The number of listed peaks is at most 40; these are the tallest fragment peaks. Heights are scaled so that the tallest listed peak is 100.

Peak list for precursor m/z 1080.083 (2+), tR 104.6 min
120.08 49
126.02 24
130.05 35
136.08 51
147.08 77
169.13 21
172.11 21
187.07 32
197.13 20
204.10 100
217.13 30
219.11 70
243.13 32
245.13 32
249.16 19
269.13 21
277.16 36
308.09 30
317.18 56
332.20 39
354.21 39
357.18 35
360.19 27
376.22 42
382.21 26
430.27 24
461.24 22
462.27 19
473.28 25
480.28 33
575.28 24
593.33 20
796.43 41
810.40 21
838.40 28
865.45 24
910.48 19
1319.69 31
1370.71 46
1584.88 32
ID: FALENPGTIRVGDPVYLLGQ
Match probability: 0.99
Alternative assignments: none close
Elemental formula: C99H155N25O29 | Protein match: Mitochondrial amidoxime-reducing component 1 (Mtarc1, Q9CW42) | Residues: 321-340 | Residues whose order the peaks leave open: F1-A2, P6-D13, P14-V15
Fragment matches: y2 at 204.10, y1 at 147.08, b2 at 219.11, y3 at 317.18, imm(Y) at 136.08, imm(F) at 120.08, b13 at 1370.71, internal-VYL at 376.22, b3 at 332.20, internal-YL at 277.16, internal-LEN at 357.18, y1-17 at 130.05, internal-LE at 243.13, y2-17 at 187.07, y15 at 1584.88, internal-PVY at 360.19, internal-PVYL at 473.28, y4 at 430.27, b5 at 575.28, b16(2+) at 865.45, b4 at 461.24, internal-NPG at 269.13, internal-PV-28 at 169.13, internal-PV at 197.13, y5 at 593.33, internal-YL-28 at 249.16

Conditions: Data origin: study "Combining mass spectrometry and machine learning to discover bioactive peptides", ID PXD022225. Sample organism: Mus musculus. Was there a digestion step? No, the peptides were measured without protease treatment. Fragmentation = HCD.